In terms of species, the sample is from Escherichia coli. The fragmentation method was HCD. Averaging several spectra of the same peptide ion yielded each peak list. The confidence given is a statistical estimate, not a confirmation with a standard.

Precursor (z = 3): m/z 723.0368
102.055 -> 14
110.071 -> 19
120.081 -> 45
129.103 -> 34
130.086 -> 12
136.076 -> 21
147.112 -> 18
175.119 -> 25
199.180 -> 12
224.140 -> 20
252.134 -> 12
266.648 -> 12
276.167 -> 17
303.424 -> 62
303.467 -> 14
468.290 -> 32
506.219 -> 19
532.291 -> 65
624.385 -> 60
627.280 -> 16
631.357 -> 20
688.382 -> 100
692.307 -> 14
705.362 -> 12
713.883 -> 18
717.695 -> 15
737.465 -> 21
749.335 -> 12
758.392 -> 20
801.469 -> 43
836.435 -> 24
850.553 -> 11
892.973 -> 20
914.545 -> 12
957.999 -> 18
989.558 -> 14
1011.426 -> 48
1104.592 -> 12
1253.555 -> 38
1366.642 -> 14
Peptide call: KM(ox)VADMGFDIEIIGVPIM(ox)R
Reliability: tentative, 55%
Competing matches: KMVADM(ox)GFDIEIIGVPIM(ox)R [tentative, 45%]
Peaks accounted for for the first candidate: 175.12 = y1, 532.29 = y4, 266.65 = y4^2+, 631.36 = y5, 688.38 = y6, 801.47 = y7, 914.55 = y8, 692.31 = b6, 749.34 = b7, 1011.43 = b9, 506.22 = b9^2+, 1253.56 = b11, 627.28 = b11^2+, 1366.64 = b12, 468.29 = y4-CH4SO, 624.39 = y6-CH4SO, 737.47 = y7-CH4SO, 850.55 = y8-CH4SO, 102.06 = imm(E), 120.08 = imm(F)